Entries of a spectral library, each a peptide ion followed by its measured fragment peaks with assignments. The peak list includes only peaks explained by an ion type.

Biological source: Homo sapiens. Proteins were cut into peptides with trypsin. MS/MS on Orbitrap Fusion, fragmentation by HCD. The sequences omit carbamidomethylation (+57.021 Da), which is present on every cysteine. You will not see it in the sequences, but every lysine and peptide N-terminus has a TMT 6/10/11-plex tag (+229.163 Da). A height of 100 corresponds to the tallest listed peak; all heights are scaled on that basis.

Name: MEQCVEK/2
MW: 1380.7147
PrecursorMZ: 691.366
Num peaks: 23
230.170 100 whole tag
333.216 16 a1
361.210 35 b1
376.275 42 y1
462.257 11 a2
490.253 42 b2
505.318 30 y2
590.317 7 a3
604.386 18 y3
618.312 27 b3
682.358 14 parent-H2O^2+
682.853 27 parent-NH3^2+
750.348 11 a4
764.418 30 y4
778.343 28 b4
849.419 8 a5
875.451 8 y5-NH3
877.411 20 b5
892.475 33 y5
978.464 6 a6
1003.509 5 y6-H2O
1006.454 38 b6
1021.520 42 y6
Probability: 99%